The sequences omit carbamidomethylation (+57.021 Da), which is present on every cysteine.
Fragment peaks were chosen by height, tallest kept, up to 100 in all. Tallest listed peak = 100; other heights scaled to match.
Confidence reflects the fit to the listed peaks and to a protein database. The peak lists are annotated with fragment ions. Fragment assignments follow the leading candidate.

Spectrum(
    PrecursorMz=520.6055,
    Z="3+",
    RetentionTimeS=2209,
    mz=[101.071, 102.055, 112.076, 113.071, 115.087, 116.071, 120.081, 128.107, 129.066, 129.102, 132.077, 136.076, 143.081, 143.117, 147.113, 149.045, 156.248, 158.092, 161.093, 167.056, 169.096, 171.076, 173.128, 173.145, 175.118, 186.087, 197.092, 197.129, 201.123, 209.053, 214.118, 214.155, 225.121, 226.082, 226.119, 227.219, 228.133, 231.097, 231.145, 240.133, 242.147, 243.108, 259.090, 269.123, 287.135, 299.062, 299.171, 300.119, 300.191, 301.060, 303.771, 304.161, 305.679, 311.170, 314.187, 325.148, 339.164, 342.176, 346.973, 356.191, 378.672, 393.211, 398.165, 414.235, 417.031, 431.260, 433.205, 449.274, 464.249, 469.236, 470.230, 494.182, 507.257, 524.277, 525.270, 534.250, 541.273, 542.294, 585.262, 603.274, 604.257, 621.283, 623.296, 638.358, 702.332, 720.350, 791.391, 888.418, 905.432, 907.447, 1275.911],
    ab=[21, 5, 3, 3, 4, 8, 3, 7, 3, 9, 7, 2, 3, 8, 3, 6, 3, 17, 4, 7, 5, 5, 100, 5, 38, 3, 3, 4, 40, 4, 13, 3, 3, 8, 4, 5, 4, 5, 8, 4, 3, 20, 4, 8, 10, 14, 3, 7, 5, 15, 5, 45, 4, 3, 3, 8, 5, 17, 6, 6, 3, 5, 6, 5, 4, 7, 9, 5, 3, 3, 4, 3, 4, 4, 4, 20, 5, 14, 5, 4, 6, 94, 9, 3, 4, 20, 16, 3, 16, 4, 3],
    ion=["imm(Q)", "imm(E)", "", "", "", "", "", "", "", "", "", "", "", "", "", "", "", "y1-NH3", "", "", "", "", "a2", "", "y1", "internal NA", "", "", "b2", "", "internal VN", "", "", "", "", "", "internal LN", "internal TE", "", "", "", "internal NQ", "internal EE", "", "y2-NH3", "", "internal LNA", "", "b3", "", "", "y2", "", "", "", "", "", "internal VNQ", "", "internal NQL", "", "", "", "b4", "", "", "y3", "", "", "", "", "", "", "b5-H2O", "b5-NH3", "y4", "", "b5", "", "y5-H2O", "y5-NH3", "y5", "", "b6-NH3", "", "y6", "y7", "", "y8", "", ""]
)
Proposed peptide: TVVNQLNAVSTEER
Confidence in the match: almost certain
Elemental formula: C64H110N20O25 | Precursor error: -0.3 ppm | Backbone bonds with an ion: 12 of 13 | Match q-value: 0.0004 | From protein: AT02348p (UQCR-C2, Q9VV75) | Taxon: Drosophila melanogaster | Measured neutral mass: 1558.795 Da | Stretches of unproven order: T1-V2

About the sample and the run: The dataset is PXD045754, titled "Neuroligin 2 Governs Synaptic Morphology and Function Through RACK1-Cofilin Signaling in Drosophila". Sample source (organism): Drosophila melanogaster. Recorded for this sample: extract: affinity pull-down. Digest: trypsin. Peptides were fragmented with HCD and the spectra were recorded on Q Exactive.